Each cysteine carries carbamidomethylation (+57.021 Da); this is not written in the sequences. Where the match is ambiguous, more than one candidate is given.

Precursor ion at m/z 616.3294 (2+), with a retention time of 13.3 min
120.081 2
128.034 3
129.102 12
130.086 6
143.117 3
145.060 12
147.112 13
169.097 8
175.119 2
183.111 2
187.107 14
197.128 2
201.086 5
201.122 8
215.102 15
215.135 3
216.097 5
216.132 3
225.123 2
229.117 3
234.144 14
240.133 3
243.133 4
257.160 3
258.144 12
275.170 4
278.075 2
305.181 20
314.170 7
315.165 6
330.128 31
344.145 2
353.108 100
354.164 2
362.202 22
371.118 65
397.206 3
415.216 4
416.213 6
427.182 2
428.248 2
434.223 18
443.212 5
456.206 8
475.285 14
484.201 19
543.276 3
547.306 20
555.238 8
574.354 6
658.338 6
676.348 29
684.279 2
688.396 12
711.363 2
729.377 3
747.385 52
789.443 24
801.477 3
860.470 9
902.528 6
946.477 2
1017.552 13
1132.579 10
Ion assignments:
147.112 → y1 +K
275.170 → y2 +Q
362.202 → y3 +S
475.285 → y4 +L
574.354 → y5 +V
688.396 → y6 +N
789.443 → y7 +T
902.528 → y8 +L
1017.552 → y9 +D
1132.579 → y10 +D
215.102 → b2 +VD
330.128 → b3 +D
443.212 → b4 +L
129.102 → y1-H2O
130.086 → y1-NH3
257.160 → y2-H2O
258.144 → y2-NH3
187.107 → a2
415.216 → a4
315.165 → internal TNV
344.145 → internal DDL
428.248 → internal LTNV
Sequence: VDDLTNVLSQK
Probability correct: 99%
PTMs: none; Molecular formula: C52H90N14O20; Calculated monoisotopic mass: 1230.6456 Da; Intensity explained: 33%

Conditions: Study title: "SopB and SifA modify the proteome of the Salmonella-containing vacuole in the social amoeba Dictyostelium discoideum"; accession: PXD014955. Species in the dataset: Dictyostelium discoideum and Salmonella enterica subsp. enterica serovar Typhimurium str. 14028S. Conditions of this sample: fraction: gel slice 3. The sample was digested using trypsin. Which instrument and fragmentation? Q Exactive and HCD.